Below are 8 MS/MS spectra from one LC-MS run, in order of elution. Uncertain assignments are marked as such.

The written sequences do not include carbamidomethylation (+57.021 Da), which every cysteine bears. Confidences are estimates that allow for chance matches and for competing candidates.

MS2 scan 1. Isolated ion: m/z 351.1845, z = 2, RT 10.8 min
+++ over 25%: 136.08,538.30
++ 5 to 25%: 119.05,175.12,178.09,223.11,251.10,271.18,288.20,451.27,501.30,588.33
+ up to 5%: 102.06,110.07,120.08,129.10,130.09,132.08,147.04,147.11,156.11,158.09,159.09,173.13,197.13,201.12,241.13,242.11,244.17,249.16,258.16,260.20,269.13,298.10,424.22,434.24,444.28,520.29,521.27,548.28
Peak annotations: 158.09 is y1-NH3, 175.12 is y1
Proposed peptides:
  TPVGGDR 60%
  something unlisted 40%
Neutral mass: 700.354 Da

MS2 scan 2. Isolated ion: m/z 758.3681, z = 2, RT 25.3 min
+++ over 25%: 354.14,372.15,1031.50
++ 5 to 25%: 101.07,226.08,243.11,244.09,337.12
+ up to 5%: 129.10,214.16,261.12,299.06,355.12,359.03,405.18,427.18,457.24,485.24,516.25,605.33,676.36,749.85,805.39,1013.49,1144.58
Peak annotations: 101.07 is immonium Q, 129.10 is y1-H2O, 226.08 is b2-H2O, 243.11 is NQ internal, 244.09 is b2, 354.14 is b3-H2O, 355.12 is b3-NH3, 372.15 is b3, 427.18 is PEEA internal, 457.24 is a4, 485.24 is b4, 516.25 is y11^2, 605.33 is y7, 676.36 is y8, 749.85 is prec-NH3^2, 1013.49 is y11-H2O, 1031.50 is y11, 1144.58 is y12
Proposed peptides:
  ENQIPEEAGSSGLGK 90%
Formula: C62H102N18O26
Protein's organism: Homo sapiens
Neutral mass: 1514.722 Da
Residues whose order the peaks leave open: E1-N2, P5-E7, G9-K15

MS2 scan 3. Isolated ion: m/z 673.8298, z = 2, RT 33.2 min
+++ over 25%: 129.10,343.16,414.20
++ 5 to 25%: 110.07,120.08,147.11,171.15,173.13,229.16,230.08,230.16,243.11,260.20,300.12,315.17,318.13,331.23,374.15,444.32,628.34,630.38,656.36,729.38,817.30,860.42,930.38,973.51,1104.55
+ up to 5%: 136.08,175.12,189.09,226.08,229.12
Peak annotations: 175.12 is y1, 226.08 is b2-NH3, 243.11 is b2, 374.15 is b3, 628.34 is y6, 729.38 is y7, 860.42 is y8, 973.51 is y9, 1104.55 is y10
Proposed peptides:
  NQMLMTPTSAPR 90%
Formula: C55H95N17O18S2
Protein's organism: Homo sapiens
Neutral mass: 1345.645 Da
Residues whose order the peaks leave open: N1-Q2, P7-P11

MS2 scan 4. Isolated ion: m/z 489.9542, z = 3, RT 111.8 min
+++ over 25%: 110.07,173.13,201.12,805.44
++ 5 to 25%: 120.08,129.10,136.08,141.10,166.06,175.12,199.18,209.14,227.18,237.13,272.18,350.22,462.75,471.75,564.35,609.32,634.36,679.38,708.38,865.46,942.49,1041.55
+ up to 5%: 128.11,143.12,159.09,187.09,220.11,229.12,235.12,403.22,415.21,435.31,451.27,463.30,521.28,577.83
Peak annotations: 110.07 is immonium H, 120.08 is immonium F, 159.09 is immonium W, 173.13 is a2, 175.12 is y1, 199.18 is LI-CO internal, 201.12 is b2, 209.14 is VH-CO internal, 227.18 is LI internal, 235.12 is HP internal, 237.13 is VH internal, 350.22 is IVH internal, 403.22 is y6^2, 462.75 is y7-H2O^2, 463.30 is IIVH internal, 471.75 is y7^2, 521.28 is y8^2, 577.83 is y9^2, 634.36 is y10^2, 708.38 is y5, 805.44 is y6, 942.49 is y7, 1041.55 is y8
Proposed peptides:
  SLIIVHPSWFIR 99%
Formula: C72H110N18O15
Neutral mass: 1466.841 Da
Residues whose order the peaks leave open: S1-L2, S8-I11

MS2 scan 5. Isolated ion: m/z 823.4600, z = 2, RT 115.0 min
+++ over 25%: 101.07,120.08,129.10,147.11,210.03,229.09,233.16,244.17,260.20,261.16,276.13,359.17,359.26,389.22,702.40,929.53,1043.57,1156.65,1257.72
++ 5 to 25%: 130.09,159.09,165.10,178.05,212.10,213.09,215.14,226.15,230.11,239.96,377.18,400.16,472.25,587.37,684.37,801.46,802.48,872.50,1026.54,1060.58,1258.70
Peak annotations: 101.07 is immonium Q, 120.08 is immonium F, 129.10 is y1-H2O, 130.09 is y1-NH3, 147.11 is y1, 212.10 is QT-H2O internal, 215.14 is TL internal, 230.11 is QT internal, 233.16 is a2, 260.20 is y2, 261.16 is b2, 276.13 is FQ internal, 359.17 is FQT-H2O internal, 359.26 is y3, 377.18 is FQT internal, 389.22 is b3, 472.25 is b4-H2O, 587.37 is y5, 684.37 is y13-H2O^2, 702.40 is y6, 801.46 is y7, 872.50 is y8, 929.53 is y9, 1026.54 is y10-NH3, 1043.57 is y10, 1156.65 is y11, 1257.72 is y12
Proposed peptides:
  IFQTLNGAVDEVVLK 99%
Formula: C75H124N18O23
Protein's organism: Homo sapiens
Neutral mass: 1644.905 Da
Residues whose order the peaks leave open: I1-F2, E11-V12

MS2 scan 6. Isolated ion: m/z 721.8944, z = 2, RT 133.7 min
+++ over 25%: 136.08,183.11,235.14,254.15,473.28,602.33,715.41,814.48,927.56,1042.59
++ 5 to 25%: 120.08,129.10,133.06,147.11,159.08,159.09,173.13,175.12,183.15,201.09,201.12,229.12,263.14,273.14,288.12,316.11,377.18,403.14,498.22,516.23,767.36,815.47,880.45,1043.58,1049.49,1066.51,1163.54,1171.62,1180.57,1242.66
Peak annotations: 159.08 is SA internal, 173.13 is a2, 175.12 is y1, 183.11 is b2-H2O, 201.09 is AE internal, 201.12 is b2, 229.12 is DL internal, 254.15 is b3-H2O, 288.12 is SAE internal, 316.11 is AED internal, 403.14 is SAED internal, 473.28 is y5, 498.22 is b5-H2O, 516.23 is b5, 602.33 is y6, 715.41 is y7, 814.48 is y8, 927.56 is y9, 1042.59 is y10, 1171.62 is y11, 1242.66 is y12
Proposed peptides:
  LSAEDLVLEGAGLR 99%
Formula: C62H107N17O22
Protein's organism: Homo sapiens
Neutral mass: 1441.774 Da
Residues whose order the peaks leave open: L1-S2, G10-L13

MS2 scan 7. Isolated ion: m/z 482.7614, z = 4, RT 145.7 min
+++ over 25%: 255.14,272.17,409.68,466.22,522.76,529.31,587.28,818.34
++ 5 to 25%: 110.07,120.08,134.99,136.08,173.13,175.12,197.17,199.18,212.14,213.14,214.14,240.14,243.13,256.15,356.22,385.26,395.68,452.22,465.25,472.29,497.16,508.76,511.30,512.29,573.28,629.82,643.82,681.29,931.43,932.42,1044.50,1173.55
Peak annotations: 110.07 is immonium H, 175.12 is y1, 243.13 is IE internal, 255.14 is y2-NH3, 256.15 is y5-H2O^2, 272.17 is y2, 356.22 is IIE internal, 385.26 is y3, 409.68 is b7^2, 466.22 is b8^2, 472.29 is y4, 497.16 is b4, 511.30 is y5-H2O, 522.76 is b9^2, 529.31 is y5, 587.28 is b10^2, 643.82 is b11^2, 681.29 is b6, 818.34 is b7, 931.43 is b8, 1044.50 is b9, 1173.55 is b10
Proposed peptides:
  DEDHIAHIIELLGSIPR 99%
Formula: C85H138N24O27
Protein's organism: Homo sapiens
Neutral mass: 1927.016 Da
Residues whose order the peaks leave open: D1-H4, I5-A6

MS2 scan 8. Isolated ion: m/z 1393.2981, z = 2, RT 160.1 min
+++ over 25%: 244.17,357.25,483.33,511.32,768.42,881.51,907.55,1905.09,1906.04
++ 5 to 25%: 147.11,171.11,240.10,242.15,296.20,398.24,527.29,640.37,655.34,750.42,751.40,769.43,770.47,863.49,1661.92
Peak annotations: 147.11 is y1, 171.11 is LG internal, 242.15 is b3, 244.17 is y2, 296.20 is PVV internal, 357.25 is y3, 483.33 is a6, 511.32 is b6, 640.37 is b7, 750.42 is b8-H2O, 751.40 is b8-NH3, 768.42 is b8, 770.47 is y7, 863.49 is b9-H2O, 881.51 is b9, 1905.09 is y17
Proposed peptides:
  ALGLGVEQLPVVFEDVVLHQATILPK 90%
Formula: C130H213N31O36
Protein's organism: Homo sapiens
Neutral mass: 2784.582 Da
Residues whose order the peaks leave open: A1-G3, L4-V6, P10-H19, Q20-I23

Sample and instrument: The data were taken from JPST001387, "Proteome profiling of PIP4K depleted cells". Material from Homo sapiens was analysed. The proteins underwent trypsin digestion. Instrument of acquisition: Q Exactive.